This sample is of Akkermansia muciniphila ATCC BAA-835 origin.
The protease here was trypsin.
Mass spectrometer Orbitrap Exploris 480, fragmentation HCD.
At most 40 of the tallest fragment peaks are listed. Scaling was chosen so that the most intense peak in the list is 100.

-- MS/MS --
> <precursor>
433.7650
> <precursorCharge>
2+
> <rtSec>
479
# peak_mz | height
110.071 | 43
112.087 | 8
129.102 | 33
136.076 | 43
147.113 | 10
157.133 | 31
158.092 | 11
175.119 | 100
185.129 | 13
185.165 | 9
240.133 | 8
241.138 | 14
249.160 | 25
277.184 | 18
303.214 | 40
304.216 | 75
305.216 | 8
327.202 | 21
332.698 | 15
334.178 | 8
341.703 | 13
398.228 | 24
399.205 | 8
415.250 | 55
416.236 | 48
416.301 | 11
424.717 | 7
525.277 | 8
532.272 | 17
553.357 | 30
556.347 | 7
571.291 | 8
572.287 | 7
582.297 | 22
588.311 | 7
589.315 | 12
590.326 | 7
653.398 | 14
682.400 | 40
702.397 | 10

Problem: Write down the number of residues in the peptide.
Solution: Residues: 7.

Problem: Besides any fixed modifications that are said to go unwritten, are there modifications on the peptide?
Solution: No.

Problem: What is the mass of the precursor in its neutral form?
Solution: 865.515 Da, where the mass equals 2 times (m/z − 1.00728).

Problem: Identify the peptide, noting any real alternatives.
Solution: ALEHIKR
Estimated confidence: 98%

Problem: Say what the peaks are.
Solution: 110.071 immonium H, 112.087 immonium R-NH3, 157.133 a2, 158.092 y1-NH3, 175.119 y1, 185.129 b2, 277.184 y4++, 303.214 y2, 332.698 y5-H2O++, 341.703 y5++, 416.301 y3, 553.357 y4, 682.400 y5